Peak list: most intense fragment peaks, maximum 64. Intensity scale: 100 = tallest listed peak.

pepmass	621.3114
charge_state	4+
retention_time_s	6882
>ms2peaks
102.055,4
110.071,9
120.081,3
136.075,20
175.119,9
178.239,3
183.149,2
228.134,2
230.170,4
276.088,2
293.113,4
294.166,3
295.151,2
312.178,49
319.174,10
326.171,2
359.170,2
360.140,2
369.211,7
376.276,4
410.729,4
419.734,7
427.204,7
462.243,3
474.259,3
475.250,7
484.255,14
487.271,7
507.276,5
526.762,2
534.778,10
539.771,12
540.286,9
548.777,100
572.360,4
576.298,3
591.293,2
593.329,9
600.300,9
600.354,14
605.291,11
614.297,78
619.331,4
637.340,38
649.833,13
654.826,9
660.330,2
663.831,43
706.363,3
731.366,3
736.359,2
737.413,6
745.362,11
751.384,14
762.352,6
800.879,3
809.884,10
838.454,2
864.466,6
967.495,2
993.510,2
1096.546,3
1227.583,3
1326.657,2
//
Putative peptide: (tmt)-EGAIHTEEMVYELNPLDHR
Confidence: 99%
Competing matches: -
PTMs: a TMT 6/10/11-plex tag on the N-terminus; Error: +0.2 ppm; Backbone bonds with an ion: 16 of 18; Protein match: C4a anaphylatoxin (A0ABI7YU38); Neutral mass: 2481.216 Da; Residues whose order the peaks leave open: E1-A3
Assigned peaks:
102.06,immonium E
110.07,immonium H
136.08,immonium Y
175.12,y1
228.13,internal-LN
230.17,whole tag
293.11,internal-YE
294.17,y2-H2O
295.15,y2-NH3
312.18,y2
319.17,y5 2+
326.17,internal-PLD
360.14,internal-TEE
369.21,b5 2+
410.73,b6-H2O 2+
419.73,b6 2+
427.20,y3
475.25,b7-H2O 2+
484.26,b7 2+
487.27,b3
539.77,b8-H2O 2+
540.29,y4
548.78,b8 2+
572.36,a4
600.35,b4
605.29,b9-H2O 2+
614.30,b9 2+
619.33,y5-H2O
637.34,y5
654.83,b10-H2O 2+
663.83,b10 2+
736.36,b11-H2O 2+
737.41,b5
745.36,b11 2+
751.38,y6
800.88,b12-H2O 2+
809.88,b12 2+
838.45,b6
864.47,y7
967.50,b7
993.51,y8
1096.55,b8
1227.58,b9
1326.66,b10

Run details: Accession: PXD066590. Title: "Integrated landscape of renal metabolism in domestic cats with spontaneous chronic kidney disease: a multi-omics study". The sample analysed here came from Felis catus. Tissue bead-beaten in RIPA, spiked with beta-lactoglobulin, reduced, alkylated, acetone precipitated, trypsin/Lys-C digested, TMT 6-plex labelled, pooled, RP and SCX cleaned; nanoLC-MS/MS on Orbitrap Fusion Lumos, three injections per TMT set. The sample: material: kidney medulla. The peptides come from proteins digested with trypsin. The data come from Orbitrap Fusion Lumos.